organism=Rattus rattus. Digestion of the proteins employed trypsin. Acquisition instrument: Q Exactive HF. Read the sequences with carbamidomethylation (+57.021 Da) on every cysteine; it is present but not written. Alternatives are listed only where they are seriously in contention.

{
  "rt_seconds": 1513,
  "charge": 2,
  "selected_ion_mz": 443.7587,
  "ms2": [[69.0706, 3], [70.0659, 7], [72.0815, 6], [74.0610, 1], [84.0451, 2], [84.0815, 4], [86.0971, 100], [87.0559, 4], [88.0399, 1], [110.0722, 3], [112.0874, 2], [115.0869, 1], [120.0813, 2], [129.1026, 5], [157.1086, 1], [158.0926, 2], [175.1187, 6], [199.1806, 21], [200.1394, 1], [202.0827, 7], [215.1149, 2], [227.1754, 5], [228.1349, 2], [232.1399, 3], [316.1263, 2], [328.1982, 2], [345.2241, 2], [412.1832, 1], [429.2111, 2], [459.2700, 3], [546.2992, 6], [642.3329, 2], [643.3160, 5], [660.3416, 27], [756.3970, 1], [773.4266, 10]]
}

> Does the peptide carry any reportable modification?
The answer is no.

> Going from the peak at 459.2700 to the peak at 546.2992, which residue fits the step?
They sit 87.0292 apart, and that matches serine (S) (residue mass 87.0320).

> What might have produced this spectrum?
ILNSNLGR [99%]

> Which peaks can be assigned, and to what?
mz,ion
86.0971,imm(L/I)
87.0559,imm(N)
112.0874,imm(R-NH3)
157.1086,y1-H2O
158.0926,y1-NH3
175.1187,y1
199.1806,a2
200.1394,int(LN-CO)
202.0827,int(NS)
215.1149,y2-NH3
227.1754,b2
228.1349,int(LN)
232.1399,y2
316.1263,int(NSN)
328.1982,y3-NH3
345.2241,y3
429.2111,int(LNSN)
459.2700,y4
546.2992,y5
642.3329,y6-H2O
643.3160,y6-NH3
660.3416,y6
756.3970,y7-NH3
773.4266,y7